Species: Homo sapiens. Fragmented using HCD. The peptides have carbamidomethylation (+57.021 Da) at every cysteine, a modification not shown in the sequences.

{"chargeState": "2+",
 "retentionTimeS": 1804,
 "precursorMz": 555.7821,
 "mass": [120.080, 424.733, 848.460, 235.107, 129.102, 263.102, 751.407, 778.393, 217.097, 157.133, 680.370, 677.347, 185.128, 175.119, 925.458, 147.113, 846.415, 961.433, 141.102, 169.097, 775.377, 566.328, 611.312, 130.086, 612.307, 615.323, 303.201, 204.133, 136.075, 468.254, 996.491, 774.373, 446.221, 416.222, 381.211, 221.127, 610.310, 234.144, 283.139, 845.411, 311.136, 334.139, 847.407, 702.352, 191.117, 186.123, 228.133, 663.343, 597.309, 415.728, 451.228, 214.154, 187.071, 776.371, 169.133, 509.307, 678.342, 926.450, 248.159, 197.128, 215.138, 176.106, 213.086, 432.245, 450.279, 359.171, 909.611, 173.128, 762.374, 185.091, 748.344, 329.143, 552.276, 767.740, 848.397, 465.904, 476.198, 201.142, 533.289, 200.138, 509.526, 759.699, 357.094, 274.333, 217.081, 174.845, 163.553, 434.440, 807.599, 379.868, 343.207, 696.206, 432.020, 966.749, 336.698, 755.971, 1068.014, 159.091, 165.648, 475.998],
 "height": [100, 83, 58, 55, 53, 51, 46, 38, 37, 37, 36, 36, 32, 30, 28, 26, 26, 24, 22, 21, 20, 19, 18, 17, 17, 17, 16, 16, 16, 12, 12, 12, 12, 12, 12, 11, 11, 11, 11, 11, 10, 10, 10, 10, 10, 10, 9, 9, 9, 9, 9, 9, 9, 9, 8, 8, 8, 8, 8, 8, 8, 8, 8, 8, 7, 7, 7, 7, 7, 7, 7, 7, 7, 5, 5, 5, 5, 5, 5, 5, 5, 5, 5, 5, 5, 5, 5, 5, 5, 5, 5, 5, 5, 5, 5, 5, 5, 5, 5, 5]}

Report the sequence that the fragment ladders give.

The 2+ precursor ion, m/z 555.7821, has neutral mass 1109.550 Da.

y ions, from the C-terminus, starting at water plus a proton (19.018):
y1 147.113: +128.095 = K
y2 234.144: +87.031 = S
y3 381.211: +147.067 = F
y4 509.307: +128.096 = K
y5 566.328: +57.021 = G
y6 680.370: +114.042 = N
y7 751.407: +71.037 = A
y8 848.460: +97.053 = P
MH+ - last y ion: 262.10 = possibly D + F, or M + M (order not shown)

What the steps support is <262.10>PANGKFSK; they leave the rest open.

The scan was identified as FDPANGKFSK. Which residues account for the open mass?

262.10 = FD (calculated 262.095)
Total: 1109.551 Da calculated, 1109.550 Da from the precursor.

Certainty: 0.99
Fragment ions: Imm-F 120.080 | y1-H2O 129.102 | y1-NH3 130.086 | y1 147.113 | y2 234.144 | a2 235.107 | b2 263.102 | PAN internal 283.139 | y3 381.211 | y8-H2O++ 415.728 | y8-NH3++ 416.222 | y8++ 424.733 | PANGK internal 468.254 | y4 509.307 | y5 566.328 | PANGKF internal 615.323 | y6-NH3 663.343 | y6 680.370 | y7 751.407 | y8 848.460